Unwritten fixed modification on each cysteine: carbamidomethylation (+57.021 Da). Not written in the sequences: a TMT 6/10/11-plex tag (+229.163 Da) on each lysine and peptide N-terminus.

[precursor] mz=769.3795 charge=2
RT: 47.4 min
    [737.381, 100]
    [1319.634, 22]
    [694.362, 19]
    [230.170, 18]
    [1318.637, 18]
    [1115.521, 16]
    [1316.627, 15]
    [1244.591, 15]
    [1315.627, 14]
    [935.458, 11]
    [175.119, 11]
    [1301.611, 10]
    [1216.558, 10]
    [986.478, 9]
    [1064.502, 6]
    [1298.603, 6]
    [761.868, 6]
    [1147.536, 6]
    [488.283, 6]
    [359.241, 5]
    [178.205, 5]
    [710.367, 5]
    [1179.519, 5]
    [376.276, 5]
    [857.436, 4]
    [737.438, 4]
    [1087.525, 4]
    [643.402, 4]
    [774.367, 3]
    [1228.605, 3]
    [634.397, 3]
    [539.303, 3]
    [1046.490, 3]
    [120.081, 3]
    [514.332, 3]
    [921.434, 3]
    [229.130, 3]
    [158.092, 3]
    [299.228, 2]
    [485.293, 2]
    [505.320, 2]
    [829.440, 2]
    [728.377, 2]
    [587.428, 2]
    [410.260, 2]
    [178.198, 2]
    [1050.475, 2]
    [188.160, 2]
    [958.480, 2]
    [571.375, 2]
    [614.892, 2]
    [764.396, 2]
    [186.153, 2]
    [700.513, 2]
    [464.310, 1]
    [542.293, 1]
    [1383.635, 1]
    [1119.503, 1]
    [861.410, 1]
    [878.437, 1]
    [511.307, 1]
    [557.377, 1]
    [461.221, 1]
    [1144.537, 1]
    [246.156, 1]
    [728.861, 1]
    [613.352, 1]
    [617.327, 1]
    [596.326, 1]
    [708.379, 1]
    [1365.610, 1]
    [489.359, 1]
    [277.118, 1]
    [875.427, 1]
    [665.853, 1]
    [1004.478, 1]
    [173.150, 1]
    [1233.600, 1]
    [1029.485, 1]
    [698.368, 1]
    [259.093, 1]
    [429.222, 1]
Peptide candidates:
1. PM(+15.99)EGNFEEIAR | very high, 98%
Chemical formula: C63[13C]4H105N16[15N]O22S; Bonds covered: 9 of 10; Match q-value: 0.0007; From protein: DNA damage-binding protein 1 (Ddb1, Q3U1J4); Protein positions: 937-947; Measured neutral mass: 1536.744 Da
Interpreted peaks: 175.12 is y1 +R | 246.16 is y2 +A | 359.24 is y3 +I | 488.28 is y4 +E | 617.33 is y5 +E | 764.40 is y6 +F | 878.44 is y7 +N | 935.46 is y8 +G | 1064.50 is y9 +E | 774.37 is b5 | 921.43 is b6 +F | 1050.48 is b7 +E | 1179.52 is b8 +E | 158.09 is y1-NH3 | 229.13 is y2-NH3 | 861.41 is y7-NH3 | 1046.49 is y9-H2O | 1147.54 is y10-CH4SO | 410.26 is b2-CH4SO | 539.30 is b3-CH4SO | 596.33 is b4-CH4SO | 710.37 is b5-CH4SO | 857.44 is b6-CH4SO | 986.48 is b7-CH4SO | 1115.52 is b8-CH4SO | 1228.61 is b9-CH4SO | 299.23 is a1 | 737.38 is precursor-CH4SO(2+) | 120.08 is imm F | 230.17 is tag ion

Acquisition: Organism of origin: Mus musculus. Sample details: run type: fraction series; material: liver; genotype: Hlcs floxed; time: 24 h fasted; tmt mix: eGFP-injected control and iCre-injected Hlcs liver knockout; fraction: 7. Digestion enzyme: trypsin. The mass spectrometer used was Orbitrap Fusion Lumos, with HCD as the fragmentation method.